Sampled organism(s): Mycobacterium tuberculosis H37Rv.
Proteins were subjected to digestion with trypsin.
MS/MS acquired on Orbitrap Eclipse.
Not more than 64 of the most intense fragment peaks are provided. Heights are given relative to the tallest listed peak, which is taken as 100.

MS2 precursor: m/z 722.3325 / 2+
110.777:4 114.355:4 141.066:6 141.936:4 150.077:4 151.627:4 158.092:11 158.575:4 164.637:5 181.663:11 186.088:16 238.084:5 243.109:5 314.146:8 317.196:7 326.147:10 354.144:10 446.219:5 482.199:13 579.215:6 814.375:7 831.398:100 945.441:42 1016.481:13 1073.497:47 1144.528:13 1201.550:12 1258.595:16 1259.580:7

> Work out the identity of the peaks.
{"a2": 158.09, "b2": 186.09, "b3": 243.11, "AGAN internal": 314.15, "y3": 317.20, "NPN internal": 326.15, "b5-NH3": 354.14, "b7-NH3": 482.20, "y8-NH3": 814.38, "y8": 831.40, "y9": 945.44, "y10": 1016.48, "y11": 1073.50, "y12": 1144.53, "y13": 1201.55, "y14": 1258.60}

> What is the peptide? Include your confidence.
NAGGAGANPNSTDAAR (prob. 0.99)